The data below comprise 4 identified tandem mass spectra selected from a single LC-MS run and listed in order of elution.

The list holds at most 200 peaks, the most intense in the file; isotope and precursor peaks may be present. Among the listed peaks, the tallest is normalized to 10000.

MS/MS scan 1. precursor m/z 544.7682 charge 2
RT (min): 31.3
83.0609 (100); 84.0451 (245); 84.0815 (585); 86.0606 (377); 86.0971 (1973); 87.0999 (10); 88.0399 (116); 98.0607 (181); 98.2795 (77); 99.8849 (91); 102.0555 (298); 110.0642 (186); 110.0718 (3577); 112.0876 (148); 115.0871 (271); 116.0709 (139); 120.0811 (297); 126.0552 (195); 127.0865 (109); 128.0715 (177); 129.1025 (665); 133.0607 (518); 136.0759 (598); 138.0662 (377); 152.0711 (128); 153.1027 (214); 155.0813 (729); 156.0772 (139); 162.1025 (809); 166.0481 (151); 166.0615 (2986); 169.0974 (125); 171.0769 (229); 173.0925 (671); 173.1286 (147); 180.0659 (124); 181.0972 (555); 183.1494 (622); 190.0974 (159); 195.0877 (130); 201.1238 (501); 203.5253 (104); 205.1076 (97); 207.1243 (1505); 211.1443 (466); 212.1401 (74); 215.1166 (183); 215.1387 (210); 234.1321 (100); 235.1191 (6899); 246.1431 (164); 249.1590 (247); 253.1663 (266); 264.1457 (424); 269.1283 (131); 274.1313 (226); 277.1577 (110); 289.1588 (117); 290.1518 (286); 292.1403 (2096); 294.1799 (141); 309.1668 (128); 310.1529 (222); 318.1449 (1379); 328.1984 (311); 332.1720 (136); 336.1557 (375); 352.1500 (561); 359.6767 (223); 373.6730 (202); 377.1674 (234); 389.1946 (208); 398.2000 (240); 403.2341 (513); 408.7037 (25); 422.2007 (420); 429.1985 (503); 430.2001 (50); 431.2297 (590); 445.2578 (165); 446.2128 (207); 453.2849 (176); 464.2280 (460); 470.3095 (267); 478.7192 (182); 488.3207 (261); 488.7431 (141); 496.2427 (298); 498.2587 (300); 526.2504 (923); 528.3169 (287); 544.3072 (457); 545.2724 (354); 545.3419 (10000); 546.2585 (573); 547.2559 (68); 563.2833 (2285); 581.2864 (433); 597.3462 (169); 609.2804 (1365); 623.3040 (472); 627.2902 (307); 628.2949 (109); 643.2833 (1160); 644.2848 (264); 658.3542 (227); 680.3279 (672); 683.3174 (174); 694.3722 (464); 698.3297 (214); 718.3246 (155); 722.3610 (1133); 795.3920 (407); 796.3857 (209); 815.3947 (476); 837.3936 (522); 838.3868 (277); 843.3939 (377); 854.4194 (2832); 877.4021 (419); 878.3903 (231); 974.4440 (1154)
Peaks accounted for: 133.0607 = y1 +N, 246.1431 = y2 +I, 563.2833 = y5 +PGY, 854.4194 = y8 +PGH, 496.2427 = y9++ +H, 235.1191 = b2 +PH, 332.1720 = b3 +P, 389.1946 = b4 +G, 526.2504 = b5 +H, 623.3040 = b6 +P, 680.3279 = b7 +G, 843.3939 = b8 +Y, 422.2007 = b8++, 683.3174 = y6-NH3, 837.3936 = y8-NH3, 974.4440 = y9-NH3, 207.1243 = a2, 498.2587 = a5, 815.3947 = a8, 127.0865 = internal PG-CO, 155.0813 = internal PG, 195.0877 = internal GH, 249.1590 = internal YI-CO, 277.1577 = internal YI, 292.1403 = internal HPG, 318.1449 = internal PGY, 429.1985 = internal HPGH, 431.2297 = internal PGYI, 446.2128 = internal PGHPG, 609.2804 = internal PGHPGY, 86.0971 = immonium L/I, 110.0718 = immonium H, 136.0759 = immonium Y, 87.0999 = immonium L/I 13C, 430.2001 = internal HPGH 13C
Suggested sequence: PHPGHPGYIN (prob. 0.99)
Precursor error: +1.8 ppm
Share of listed intensity explained: 48%
Backbone bonds with an ion: 9 of 9

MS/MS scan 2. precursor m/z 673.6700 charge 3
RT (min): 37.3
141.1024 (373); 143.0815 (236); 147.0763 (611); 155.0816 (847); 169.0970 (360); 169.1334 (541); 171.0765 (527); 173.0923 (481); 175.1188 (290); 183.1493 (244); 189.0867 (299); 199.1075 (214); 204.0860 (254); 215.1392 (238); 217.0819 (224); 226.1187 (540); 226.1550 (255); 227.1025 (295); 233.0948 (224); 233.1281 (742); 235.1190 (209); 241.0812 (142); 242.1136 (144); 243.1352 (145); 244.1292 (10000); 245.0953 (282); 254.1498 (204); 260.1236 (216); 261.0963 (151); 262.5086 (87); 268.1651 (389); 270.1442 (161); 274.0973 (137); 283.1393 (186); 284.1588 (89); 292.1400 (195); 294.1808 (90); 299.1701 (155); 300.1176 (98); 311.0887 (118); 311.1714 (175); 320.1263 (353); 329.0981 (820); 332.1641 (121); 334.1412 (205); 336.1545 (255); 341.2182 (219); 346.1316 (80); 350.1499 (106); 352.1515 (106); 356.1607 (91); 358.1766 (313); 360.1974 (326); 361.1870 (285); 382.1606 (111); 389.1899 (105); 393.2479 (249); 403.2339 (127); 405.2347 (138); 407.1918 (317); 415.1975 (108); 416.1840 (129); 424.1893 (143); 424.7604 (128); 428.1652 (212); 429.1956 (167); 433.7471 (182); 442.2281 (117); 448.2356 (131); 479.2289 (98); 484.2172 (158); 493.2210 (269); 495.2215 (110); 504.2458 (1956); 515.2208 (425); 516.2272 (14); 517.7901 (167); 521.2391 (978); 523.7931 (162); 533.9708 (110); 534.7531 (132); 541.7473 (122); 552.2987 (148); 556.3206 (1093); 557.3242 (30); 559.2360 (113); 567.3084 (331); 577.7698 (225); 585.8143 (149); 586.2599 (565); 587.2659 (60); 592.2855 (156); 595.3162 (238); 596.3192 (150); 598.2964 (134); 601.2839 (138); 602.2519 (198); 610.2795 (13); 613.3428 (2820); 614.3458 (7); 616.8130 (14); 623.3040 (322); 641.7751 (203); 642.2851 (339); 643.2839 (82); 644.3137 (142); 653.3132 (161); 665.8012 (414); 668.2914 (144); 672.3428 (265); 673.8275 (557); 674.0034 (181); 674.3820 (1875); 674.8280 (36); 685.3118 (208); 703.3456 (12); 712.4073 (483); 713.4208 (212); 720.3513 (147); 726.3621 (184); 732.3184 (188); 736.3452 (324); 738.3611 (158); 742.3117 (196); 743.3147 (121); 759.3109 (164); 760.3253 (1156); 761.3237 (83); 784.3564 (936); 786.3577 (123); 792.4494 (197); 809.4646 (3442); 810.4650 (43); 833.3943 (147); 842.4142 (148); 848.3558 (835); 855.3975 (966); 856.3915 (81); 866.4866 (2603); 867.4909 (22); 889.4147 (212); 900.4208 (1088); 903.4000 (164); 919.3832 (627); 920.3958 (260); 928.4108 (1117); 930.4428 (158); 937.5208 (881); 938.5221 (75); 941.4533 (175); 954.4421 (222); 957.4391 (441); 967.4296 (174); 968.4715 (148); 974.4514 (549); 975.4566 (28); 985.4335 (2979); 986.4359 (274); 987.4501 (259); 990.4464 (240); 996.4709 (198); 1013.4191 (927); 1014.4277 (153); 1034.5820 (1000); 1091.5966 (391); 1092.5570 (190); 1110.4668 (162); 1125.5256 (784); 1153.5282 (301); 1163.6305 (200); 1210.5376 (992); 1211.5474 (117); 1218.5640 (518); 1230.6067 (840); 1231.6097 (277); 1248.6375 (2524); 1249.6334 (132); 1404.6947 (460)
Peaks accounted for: 360.1974 = y4, 556.3206 = y6 +PV, 613.3428 = y7 +G, 712.4073 = y8 +V, 809.4646 = y9 +P, 405.2347 = y9++, 866.4866 = y10 +G, 433.7471 = y10++, 937.5208 = y11 +A, 1034.5820 = y12 +P, 517.7901 = y12++, 1091.5966 = y13 +G, 416.1840 = b4, 602.2519 = b6 +GE, 352.1515 = b7++ +T, 760.3253 = b8 +G, 429.1956 = b9++ +P, 928.4108 = b10 +A, 985.4335 = b11 +G, 493.2210 = b11++, 541.7473 = b12++ +P, 1153.5282 = b13 +A, 1210.5376 = b14 +G, 742.3117 = b8-H2O, 967.4296 = b11-H2O, 484.2172 = b11-H2O++, 900.4208 = a10, 957.4391 = a11, 1125.5256 = a13, 226.1187 = internal GPA, 254.1498 = internal GPV, 283.1393 = internal GPAG, 311.1714 = internal GPVG, 557.3242 = y6 13C, 614.3458 = y7 13C, 743.3147 = b8-H2O 13C, 761.3237 = b8 13C, 810.4650 = y9 13C, 867.4909 = y10 13C, 938.5221 = y11 13C, 986.4359 = b11 13C, 1211.5474 = b14 13C
Suggested sequence: SGDRGETGPAGPAGPVGPVGARG (prob. 0.99)
Precursor error: -2.4 ppm
Share of listed intensity explained: 34%
Backbone bonds with an ion: 14 of 22
Protein: Collagen alpha-1(I) chain (COL1A1, P02452)
Species: Homo sapiens

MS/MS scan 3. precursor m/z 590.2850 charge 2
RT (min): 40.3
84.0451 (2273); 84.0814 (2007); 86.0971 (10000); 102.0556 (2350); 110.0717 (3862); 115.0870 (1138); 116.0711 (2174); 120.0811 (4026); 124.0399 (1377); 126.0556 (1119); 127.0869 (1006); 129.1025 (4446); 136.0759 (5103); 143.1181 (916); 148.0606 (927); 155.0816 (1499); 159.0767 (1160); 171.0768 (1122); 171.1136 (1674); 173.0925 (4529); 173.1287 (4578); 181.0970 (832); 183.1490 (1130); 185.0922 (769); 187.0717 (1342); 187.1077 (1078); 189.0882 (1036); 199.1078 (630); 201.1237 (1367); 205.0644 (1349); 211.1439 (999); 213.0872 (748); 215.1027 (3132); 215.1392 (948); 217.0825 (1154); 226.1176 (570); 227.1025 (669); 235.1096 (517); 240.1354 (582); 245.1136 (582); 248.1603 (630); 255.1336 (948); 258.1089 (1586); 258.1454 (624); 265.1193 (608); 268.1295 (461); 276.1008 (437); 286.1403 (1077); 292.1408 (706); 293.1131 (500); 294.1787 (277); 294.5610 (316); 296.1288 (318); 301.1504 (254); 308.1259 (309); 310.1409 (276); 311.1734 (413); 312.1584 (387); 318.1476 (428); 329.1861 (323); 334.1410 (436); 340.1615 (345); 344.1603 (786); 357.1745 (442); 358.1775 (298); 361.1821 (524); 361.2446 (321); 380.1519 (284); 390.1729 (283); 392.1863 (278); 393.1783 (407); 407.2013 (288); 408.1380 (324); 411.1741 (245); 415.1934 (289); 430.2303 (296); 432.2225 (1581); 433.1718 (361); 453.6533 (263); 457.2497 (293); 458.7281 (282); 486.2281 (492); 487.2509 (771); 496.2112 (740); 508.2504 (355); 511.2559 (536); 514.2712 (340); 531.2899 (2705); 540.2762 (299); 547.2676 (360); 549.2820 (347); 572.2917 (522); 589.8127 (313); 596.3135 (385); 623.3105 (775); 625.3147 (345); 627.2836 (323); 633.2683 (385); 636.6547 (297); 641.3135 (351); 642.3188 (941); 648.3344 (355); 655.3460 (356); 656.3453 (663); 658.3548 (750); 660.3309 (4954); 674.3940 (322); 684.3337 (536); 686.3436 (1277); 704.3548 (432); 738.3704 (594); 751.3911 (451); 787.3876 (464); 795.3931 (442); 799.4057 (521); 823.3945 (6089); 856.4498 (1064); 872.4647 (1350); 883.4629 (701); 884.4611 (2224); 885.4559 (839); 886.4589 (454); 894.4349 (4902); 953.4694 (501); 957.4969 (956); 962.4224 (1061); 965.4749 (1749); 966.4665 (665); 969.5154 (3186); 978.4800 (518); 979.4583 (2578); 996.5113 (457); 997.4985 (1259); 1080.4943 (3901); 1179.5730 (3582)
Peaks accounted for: 361.1821 = y3 +ERG, 432.2225 = y4 +A, 531.2899 = y5 +V, 660.3309 = y6 +E, 823.3945 = y7 +Y, 894.4349 = y8 +A, 965.4749 = y9 +A, 1080.4943 = y10 +D, 215.1027 = b2 +VD, 286.1403 = b3 +A, 357.1745 = b4 +A, 344.1603 = y3-NH3, 415.1934 = y4-NH3, 642.3188 = y6-H2O, 268.1295 = b3-H2O, 187.1077 = a2, 258.1454 = a3, 258.1089 = internal DAA, 84.0451 = immonium E-H2O, 102.0556 = immonium E, 136.0759 = immonium Y
Suggested sequence: VDAAYEVAERG (prob. 0.98)
Precursor error: -1.1 ppm
Share of listed intensity explained: 29%
Backbone bonds with an ion: 8 of 10
Protein: Matrix metalloproteinase-20 (MMP20, O60882)
Species: Homo sapiens

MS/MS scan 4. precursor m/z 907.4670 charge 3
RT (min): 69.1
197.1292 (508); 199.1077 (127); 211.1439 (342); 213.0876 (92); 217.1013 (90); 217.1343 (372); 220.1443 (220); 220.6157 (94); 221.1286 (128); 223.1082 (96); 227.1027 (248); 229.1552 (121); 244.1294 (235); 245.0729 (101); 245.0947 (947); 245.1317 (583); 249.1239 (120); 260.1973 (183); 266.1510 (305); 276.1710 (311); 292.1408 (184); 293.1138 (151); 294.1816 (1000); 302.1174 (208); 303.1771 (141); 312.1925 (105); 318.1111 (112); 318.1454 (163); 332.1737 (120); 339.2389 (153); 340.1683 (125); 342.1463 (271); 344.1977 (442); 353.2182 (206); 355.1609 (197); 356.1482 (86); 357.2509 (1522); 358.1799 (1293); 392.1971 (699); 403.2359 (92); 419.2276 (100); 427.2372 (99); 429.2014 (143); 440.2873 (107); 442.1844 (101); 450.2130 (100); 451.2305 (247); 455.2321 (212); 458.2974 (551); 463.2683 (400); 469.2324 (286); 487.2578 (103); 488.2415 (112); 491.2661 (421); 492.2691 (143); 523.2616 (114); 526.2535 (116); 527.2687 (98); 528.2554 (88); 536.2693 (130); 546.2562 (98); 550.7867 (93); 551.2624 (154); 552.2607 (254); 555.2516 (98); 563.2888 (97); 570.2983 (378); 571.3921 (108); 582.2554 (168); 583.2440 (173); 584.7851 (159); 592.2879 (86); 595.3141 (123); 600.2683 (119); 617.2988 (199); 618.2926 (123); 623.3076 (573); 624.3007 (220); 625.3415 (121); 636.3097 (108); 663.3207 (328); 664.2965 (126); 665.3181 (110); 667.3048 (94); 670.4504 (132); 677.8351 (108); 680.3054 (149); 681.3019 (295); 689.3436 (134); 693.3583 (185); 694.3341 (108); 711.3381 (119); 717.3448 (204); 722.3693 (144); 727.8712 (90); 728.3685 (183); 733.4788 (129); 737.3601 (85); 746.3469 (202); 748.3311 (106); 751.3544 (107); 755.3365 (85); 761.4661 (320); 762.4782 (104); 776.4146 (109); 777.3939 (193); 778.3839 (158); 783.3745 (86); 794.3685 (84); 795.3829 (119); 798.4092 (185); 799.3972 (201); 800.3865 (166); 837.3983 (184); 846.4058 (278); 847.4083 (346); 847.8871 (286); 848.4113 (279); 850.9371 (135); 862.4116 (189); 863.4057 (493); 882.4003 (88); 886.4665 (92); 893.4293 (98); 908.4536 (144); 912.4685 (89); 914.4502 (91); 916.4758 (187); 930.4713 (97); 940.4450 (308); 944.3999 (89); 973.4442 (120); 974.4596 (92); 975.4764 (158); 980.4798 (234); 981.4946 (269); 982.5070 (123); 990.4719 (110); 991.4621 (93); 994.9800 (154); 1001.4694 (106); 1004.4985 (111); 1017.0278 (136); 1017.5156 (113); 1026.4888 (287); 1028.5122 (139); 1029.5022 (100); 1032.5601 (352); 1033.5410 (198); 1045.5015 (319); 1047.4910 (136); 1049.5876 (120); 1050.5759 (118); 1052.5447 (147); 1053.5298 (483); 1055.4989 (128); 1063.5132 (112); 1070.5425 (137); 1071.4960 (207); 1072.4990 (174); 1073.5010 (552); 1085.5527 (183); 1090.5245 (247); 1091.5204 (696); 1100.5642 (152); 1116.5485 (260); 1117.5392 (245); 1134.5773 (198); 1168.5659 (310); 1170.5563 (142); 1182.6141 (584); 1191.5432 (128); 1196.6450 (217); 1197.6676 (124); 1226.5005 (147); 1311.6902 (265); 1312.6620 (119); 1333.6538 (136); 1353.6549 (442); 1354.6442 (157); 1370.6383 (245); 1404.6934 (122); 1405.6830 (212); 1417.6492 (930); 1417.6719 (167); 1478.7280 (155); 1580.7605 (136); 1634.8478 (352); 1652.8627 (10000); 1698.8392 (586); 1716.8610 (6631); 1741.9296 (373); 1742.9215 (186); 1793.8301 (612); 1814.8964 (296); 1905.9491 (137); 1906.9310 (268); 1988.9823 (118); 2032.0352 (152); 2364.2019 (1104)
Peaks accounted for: 260.1973 = y2 +LK, 357.2509 = y3 +P, 458.2974 = y4 +T, 670.4504 = y6 +VL, 1049.5876 = y9 +SYE, 1196.6450 = y10 +F, 2032.0352 = y18, 245.0947 = b2 +M[+15.9949]P, 358.1799 = b3 +L, 455.2321 = b4 +P, 689.3436 = b6 +PH, 980.4798 = b9 +PGH, 339.2389 = y3-H2O, 440.2873 = y4-H2O, 1032.5601 = y9-NH3, 294.1816 = b3-CH4SO, 340.1683 = b3-H2O, 625.3415 = b6-CH4SO, 916.4758 = b9-CH4SO, 1116.5485 = b11-H2O, 217.1013 = a2, 427.2372 = a4
Suggested sequence: M[+15.9949]PLPPHPGHPGYINFSYEVLTPLK (prob. 0.90)
Precursor error: -1.5 ppm
Share of listed intensity explained: 13%
Backbone bonds with an ion: 11 of 23
Protein: Amelogenin, X isoform (AMELX, Q99217)
Species: Homo sapiens

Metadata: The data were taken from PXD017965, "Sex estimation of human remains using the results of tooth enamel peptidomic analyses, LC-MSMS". Material from Homo sapiens was analysed. The study tests whether LC-MS/MS peptidomics of tooth enamel can estimate the sex of human remains by detecting X- and Y-chromosome amelogenin peptides. Teeth from 23 individuals of different archaeological age, preservation state and tooth generation (deciduous and permanent) were acid-etched and analysed. Two teeth were etched three times in succession; the others were etched once. Sample conditions: material: tooth enamel (archaeological remains). No protease was added before measurement. Instrument of acquisition: Q Exactive.